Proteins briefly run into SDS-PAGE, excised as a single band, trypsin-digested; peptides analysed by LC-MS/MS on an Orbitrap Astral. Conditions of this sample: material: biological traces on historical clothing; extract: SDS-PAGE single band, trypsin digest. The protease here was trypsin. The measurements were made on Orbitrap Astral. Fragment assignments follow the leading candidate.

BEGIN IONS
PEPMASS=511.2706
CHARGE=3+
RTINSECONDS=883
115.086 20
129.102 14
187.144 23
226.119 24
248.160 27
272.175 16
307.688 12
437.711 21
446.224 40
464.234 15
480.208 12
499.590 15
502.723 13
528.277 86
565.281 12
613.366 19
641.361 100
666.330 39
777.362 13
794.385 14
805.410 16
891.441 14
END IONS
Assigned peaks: 248.16 = y2 | 464.23 = y4 | 565.28 = y5 | 666.33 = y6 | 794.39 = y7 | 891.44 = y8 | 446.22 = y8++ | 528.28 = b4 | 641.36 = b5 | 129.10 = y1-H2O | 777.36 = y7-NH3 | 437.71 = y8-NH3++ | 613.37 = a5 | 226.12 = PQ internal
Match: LREEIPQTTSETK, secure, 99%
Modifications: none
Calculated mass: 1530.7890 Da
Error: +0.7 ppm
Intensity explained: 77%
Precursor neutral mass: 1530.790 Da
Residues the ladder does not order: L1-E4, S10-E11, T12-K13